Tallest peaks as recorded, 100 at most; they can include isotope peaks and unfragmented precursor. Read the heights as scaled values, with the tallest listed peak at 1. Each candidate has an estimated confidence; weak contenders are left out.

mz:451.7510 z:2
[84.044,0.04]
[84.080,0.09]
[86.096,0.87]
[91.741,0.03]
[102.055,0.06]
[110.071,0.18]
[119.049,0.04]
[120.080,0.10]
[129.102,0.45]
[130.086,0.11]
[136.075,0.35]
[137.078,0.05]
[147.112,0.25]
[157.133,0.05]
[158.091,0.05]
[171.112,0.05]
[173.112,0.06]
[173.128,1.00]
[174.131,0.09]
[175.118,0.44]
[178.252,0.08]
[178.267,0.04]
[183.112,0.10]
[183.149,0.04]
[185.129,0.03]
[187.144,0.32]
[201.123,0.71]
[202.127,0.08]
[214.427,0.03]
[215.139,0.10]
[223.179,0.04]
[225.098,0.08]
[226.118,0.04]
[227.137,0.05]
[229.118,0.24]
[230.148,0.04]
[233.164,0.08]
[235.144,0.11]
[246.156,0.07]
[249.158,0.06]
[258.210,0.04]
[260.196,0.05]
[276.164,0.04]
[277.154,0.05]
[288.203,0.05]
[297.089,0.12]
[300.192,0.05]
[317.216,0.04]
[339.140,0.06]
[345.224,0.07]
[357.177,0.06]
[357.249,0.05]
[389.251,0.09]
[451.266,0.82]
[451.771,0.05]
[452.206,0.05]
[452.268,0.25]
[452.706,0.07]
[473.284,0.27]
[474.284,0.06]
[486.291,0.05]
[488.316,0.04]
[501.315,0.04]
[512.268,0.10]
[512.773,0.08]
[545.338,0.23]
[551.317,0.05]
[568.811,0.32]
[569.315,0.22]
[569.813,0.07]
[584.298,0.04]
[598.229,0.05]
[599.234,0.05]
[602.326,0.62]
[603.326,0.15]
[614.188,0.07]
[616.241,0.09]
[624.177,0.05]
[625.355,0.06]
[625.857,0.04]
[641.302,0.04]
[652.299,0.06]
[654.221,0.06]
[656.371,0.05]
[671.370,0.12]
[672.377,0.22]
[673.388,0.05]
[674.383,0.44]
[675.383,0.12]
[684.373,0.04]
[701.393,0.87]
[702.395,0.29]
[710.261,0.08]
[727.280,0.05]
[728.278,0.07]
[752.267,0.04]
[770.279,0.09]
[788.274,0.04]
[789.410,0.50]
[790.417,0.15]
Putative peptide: IDEGVTLR [99%]
Mods: none
Precursor mass error: +0.6 ppm
Intensity explained: 28%
Backbone bonds with an ion: 7 of 7
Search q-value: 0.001
Neutral mass: 901.487 Da
Fragment annotation:
175.118 y1
288.203 y2
389.251 y3
488.316 y4
545.338 y5
674.383 y6
789.410 y7
229.118 b2
158.091 y1-NH3
656.371 y6-H2O
201.123 a2
84.044 immonium E-H2O
86.096 immonium L/I
102.055 immonium E
202.127 a2+i
675.383 y6+i
790.417 y7+i

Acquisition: Sample conditions: organism: Saccharomyces cerevisiae. The protein sample was treated with trypsin for digestion. Fragmentation was carried out by HCD.